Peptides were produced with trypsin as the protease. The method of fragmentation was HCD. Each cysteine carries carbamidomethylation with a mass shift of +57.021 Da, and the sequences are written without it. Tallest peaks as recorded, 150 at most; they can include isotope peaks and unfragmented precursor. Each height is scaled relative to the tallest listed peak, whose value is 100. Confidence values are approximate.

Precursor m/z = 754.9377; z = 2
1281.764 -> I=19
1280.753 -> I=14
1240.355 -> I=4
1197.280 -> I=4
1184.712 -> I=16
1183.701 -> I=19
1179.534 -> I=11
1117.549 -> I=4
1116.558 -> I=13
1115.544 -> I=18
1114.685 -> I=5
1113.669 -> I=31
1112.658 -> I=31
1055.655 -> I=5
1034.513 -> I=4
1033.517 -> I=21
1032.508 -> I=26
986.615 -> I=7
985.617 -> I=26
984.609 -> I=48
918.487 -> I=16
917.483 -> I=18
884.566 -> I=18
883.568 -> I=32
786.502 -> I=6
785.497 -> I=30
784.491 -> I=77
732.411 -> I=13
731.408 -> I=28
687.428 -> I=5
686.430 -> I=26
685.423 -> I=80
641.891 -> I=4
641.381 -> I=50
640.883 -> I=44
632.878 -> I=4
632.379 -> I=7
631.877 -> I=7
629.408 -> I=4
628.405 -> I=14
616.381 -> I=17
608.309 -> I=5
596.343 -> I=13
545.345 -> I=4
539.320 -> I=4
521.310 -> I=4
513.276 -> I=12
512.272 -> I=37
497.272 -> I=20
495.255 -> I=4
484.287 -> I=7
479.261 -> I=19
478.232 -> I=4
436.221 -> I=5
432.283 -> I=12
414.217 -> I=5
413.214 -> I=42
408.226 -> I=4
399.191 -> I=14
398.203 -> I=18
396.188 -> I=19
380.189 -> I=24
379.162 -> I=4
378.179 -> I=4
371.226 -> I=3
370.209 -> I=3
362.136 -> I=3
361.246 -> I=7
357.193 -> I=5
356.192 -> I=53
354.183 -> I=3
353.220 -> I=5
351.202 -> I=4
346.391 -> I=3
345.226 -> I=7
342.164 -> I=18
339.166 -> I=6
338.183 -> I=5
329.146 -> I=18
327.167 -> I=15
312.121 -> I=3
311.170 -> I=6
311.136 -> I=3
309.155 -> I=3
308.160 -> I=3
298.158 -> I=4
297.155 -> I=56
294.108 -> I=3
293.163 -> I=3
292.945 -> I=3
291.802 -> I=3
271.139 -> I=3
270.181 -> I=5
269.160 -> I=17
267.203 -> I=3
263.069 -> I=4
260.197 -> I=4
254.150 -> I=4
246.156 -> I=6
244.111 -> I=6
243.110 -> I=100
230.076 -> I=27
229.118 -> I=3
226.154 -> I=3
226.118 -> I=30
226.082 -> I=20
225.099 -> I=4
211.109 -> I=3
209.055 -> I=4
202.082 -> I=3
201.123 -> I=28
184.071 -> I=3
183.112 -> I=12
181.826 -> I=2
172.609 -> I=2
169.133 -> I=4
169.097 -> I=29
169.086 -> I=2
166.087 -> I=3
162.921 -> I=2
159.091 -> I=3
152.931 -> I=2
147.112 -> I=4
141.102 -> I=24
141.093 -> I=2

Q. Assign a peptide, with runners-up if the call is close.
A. EVPAGATVVGPVATLK
Probability: 99%

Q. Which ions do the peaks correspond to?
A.
685.423	y7
784.491	y8
297.155	internal PAGA
641.381	y14^2 iso1
984.609	y10
640.883	y14^2
883.568	y9
1112.658	y12
1113.669	y12 iso1
226.118	internal PAG
785.497	y8 iso1
201.123	a2
686.430	y7 iso1
985.617	y10 iso1
497.272	internal PAGATV
1281.764	y14 iso1
1183.701	y13
884.566	y9 iso1
398.203	internal PAGAT
1184.712	y13 iso1
1280.753	y14
628.405	y6
432.283	y4
631.877	y14-H2O^2
484.287	y10-NH3^2
632.379	y14-H2O^2 iso1
361.246	y3
986.615	y10 iso2
786.502	y8 iso2
353.220	internal VVGP
436.221	b5-H2O
608.309	b7-H2O
687.428	y7 iso2
1055.655	y11
629.408	y6 iso1
254.150	internal VGP
298.158	internal PAGA iso1
632.878	y14-H2O^2 iso2
147.112	y1
260.197	y2
211.109	b2-H2O
229.118	b2
308.160	b3-H2O

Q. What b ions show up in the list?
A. b2.

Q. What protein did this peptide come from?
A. Serine acetyltransferase (cysE, Q6MIN7, Bdellovibrio bacteriovorus), residues 153 to 168.

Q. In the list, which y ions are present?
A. y1, y2, y3, y4, y6, y7, y8, y9, y10, y11, y12, y13 and y14.

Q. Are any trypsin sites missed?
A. Zero.